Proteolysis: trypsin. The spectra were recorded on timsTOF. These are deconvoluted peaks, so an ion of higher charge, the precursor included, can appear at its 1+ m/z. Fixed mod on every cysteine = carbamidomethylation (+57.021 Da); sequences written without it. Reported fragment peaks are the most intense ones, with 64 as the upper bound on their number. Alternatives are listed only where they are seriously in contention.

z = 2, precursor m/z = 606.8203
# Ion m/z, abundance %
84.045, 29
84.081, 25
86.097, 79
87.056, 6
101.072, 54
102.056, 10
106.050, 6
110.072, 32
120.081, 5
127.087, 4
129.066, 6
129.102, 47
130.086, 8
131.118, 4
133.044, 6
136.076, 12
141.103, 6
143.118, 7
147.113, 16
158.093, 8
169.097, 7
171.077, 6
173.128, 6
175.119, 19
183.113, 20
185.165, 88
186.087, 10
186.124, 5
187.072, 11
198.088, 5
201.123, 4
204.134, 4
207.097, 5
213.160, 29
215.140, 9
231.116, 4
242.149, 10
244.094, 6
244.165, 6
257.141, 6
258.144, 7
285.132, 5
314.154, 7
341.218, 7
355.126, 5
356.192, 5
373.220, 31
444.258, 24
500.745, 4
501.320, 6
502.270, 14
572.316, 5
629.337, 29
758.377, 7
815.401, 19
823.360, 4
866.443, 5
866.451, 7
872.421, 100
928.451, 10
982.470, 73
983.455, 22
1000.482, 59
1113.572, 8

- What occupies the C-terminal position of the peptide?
  Residue: arginine (R).

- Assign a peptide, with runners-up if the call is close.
    VIQGGEGQAPTR	confident

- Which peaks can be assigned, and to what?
  84.05 Imm-E-H2O
86.10 Imm-L/I
101.07 Imm-Q
102.06 Imm-E
141.10 internal AP-CO
158.09 y1-NH3
169.10 internal AP
175.12 y1
185.17 a2
186.09 internal QG
187.07 internal GE
213.16 b2
242.15 internal IQ
244.09 internal GGE
341.22 b3
356.19 y3-NH3
373.22 y3
444.26 y4
500.75 y10^2+
572.32 y5
629.34 y6
758.38 y7
815.40 y8
872.42 y9
982.47 y10-H2O
983.46 y10-NH3
1000.48 y10
1113.57 y11

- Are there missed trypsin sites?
  No.